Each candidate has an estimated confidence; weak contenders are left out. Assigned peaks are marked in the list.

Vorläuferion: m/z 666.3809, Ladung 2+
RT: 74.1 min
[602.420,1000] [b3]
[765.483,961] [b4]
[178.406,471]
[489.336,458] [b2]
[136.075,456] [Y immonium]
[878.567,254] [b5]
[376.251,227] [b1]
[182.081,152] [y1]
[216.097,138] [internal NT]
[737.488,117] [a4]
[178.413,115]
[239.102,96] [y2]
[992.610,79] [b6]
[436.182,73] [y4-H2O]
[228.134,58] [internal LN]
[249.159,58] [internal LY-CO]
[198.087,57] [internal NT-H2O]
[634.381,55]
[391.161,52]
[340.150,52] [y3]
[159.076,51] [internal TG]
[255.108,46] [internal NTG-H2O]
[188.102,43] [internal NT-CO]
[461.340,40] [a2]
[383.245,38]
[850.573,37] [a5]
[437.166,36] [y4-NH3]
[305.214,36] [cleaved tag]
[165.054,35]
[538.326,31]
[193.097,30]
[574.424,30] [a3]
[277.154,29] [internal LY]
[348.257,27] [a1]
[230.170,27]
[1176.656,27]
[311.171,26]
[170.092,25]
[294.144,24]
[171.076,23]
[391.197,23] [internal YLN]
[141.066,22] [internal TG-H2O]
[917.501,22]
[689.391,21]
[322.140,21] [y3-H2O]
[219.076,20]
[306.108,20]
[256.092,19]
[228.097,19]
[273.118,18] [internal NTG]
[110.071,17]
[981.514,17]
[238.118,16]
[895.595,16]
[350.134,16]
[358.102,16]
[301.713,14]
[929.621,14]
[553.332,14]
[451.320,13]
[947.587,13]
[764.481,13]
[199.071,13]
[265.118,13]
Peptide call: [TMTpro]-AILYLNTGY - 0.99
PTMs: a TMTpro tag on the N-terminus
Chemical formula: C57[13C]7H99N11[15N]2O17
Backbone bonds with an ion: 8 of 8
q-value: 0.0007
Source protein: Alpha-2-macroglobulin (A2M, Q7SIH1)
Location: 1041-1049
Taxon: Bos taurus
Cleavage: one end was not made by the enzyme
Stretches of unproven order: none

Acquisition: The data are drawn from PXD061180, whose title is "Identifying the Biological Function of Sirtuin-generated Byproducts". Derived from Homo sapiens. Protease: trypsin. Fragmentation by HCD; spectra measured on Orbitrap Fusion Lumos.